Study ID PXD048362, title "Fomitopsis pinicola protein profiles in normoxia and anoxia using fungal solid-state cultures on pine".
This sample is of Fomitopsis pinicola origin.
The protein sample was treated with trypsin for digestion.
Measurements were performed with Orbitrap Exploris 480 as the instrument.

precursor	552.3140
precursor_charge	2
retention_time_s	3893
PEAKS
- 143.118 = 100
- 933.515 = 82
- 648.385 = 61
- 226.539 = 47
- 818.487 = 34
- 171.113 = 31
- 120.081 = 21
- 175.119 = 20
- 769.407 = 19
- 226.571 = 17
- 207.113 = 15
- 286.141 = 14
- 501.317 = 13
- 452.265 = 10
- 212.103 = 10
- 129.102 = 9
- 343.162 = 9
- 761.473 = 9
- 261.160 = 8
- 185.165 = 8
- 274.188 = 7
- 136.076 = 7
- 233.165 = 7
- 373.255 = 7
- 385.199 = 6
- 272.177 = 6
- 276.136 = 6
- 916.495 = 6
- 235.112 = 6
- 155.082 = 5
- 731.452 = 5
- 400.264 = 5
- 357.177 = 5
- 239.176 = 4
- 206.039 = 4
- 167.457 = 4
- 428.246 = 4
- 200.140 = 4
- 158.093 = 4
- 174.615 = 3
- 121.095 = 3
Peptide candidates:
#1 AVDGIFQVVR	99%
Intensity explained: 68%
Observed mass: 1102.613 Da
Stretches of unproven order: A1-V2
Peak assignments: 143.118 a2; 933.515 y8; 648.385 y5; 818.487 y7; 171.113 b2; 120.081 Imm-F; 175.119 y1; 286.141 b3; 501.317 y4; 343.162 b4; 761.473 y6; 261.160 int IF; 274.188 y2; 233.165 int IF-28; 373.255 y3; 276.136 int FQ; 916.495 y8-17; 158.093 y1-17